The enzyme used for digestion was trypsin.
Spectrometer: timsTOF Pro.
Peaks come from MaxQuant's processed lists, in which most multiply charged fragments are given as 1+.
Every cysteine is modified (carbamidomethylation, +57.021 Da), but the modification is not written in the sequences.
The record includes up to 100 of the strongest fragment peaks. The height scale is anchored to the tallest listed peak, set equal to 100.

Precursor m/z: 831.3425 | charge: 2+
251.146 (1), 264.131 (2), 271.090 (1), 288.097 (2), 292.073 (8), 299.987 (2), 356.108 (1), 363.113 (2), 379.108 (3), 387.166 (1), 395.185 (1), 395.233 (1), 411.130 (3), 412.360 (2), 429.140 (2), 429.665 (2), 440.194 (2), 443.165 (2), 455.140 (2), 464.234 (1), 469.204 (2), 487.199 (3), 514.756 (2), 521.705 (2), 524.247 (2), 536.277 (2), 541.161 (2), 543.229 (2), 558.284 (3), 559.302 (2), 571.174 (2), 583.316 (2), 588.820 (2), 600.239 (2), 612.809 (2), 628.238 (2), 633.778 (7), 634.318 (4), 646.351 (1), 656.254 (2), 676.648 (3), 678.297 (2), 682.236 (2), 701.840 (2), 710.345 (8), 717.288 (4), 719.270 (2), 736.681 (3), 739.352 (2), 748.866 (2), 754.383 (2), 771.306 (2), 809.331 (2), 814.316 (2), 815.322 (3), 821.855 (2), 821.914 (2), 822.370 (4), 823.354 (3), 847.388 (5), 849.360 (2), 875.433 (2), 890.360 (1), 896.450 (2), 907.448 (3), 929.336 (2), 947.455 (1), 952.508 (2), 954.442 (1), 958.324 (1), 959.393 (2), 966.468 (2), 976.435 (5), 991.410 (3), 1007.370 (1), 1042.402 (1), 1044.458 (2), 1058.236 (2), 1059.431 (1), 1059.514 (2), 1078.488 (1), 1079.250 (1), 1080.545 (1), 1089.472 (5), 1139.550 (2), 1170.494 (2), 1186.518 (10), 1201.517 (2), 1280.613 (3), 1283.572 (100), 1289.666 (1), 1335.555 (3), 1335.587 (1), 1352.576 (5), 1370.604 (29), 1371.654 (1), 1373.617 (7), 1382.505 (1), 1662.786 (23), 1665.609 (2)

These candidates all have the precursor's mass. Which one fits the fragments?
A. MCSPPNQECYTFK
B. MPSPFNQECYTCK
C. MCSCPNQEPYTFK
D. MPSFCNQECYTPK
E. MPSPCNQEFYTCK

It's A: MCSPPNQECYTFK. Matched b and y ions per candidate: 8 for A, 1 for B, 5 for C, 2 for D and 3 for E.

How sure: 0.99
Fragment annotation: y(10) = 1283.572, y(11) = 1370.604, y(9) = 1186.518, y(10)-17^2 = 633.778, y(8) = 1089.472, y(11)-18 = 1352.576, b(3) = 379.108, b(7) = 815.322, y(4) = 558.284, PNQE internal = 469.204, y(3) = 395.233